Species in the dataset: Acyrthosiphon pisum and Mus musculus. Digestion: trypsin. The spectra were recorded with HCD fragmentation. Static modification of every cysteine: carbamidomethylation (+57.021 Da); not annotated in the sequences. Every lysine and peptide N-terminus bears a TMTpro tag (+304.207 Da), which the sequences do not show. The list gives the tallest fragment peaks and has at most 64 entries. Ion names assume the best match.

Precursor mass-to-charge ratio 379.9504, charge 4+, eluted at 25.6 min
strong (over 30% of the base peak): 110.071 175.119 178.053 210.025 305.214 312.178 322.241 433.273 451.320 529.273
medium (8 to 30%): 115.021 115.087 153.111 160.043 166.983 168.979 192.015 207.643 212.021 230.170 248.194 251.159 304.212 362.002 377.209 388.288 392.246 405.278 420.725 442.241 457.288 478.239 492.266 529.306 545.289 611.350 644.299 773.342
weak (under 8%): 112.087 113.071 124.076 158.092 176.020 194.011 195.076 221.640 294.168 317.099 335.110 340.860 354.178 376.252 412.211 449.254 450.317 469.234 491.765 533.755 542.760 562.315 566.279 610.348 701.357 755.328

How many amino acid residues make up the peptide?
A total of 10 residues.

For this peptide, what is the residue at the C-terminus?
It is arginine (R).

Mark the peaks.
y2 312.178
imm. H 110.071
whole tag 305.214
y1 175.119
b1 433.273
y7++ 420.725
y6++ 377.209
b2-NH3 545.289
y8++ 478.239
GLRD internal 442.241
a1 405.278
b2 562.315
y2-H2O 294.168
y9++ 542.760
y9-H2O++ 533.755
y1-NH3 158.092
imm. R-NH3 112.087
y8-H2O++ 469.234
y4-NH3 566.279
y7-NH3++ 412.211

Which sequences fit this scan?
QEDSGLRDHR
Certainty: 0.99

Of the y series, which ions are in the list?
y1, y2, y6, y7, y8 and y9.

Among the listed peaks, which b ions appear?
b1 and b2.

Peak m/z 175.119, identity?
m/z: 175.119 | Ion: y1 | Description: the last residue (R), charge 1+

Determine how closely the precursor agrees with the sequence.
The theoretical value, m/z 379.9501, yields a relative error of +0.7 ppm.